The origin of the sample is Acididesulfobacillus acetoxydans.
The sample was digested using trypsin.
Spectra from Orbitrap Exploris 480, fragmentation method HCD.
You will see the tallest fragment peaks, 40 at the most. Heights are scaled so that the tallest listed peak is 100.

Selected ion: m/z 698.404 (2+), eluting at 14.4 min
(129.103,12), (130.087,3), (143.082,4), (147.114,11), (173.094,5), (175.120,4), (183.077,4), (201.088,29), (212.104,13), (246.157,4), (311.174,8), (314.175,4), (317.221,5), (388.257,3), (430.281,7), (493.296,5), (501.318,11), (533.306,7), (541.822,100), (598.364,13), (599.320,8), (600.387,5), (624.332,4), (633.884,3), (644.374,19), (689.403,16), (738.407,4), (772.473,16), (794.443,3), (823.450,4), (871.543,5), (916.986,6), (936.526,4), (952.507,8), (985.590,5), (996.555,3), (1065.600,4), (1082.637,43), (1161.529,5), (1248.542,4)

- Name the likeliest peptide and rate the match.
  - EALPNVKGAQAGLK (confidence 0.99)

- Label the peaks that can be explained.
  541.82 is y11++ | 1082.64 is y11 | 201.09 is b2 | 644.37 is y7 | 689.40 is p-H2O++ | 772.47 is y8 | 598.36 is y12++ | 212.10 is int PN | 129.10 is y1-H2O | 147.11 is y1 | 311.17 is int PNV | 533.31 is y11-NH3++ | 173.09 is a2 | 493.30 is y10++ | 871.54 is y9 | 985.59 is y10 | 317.22 is y3 | 183.08 is b2-H2O | 314.18 is b3 | 130.09 is y1-NH3 | 388.26 is y4 | 633.88 is y13++

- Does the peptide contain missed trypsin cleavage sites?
  The enzyme failed to cut after K7, giving a count of 1.

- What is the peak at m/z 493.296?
  The ion y10++ accounts for m/z 493.296: the last 10 residues (NVKGAQAGLK), charge 2+.

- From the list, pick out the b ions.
  b2 and b3.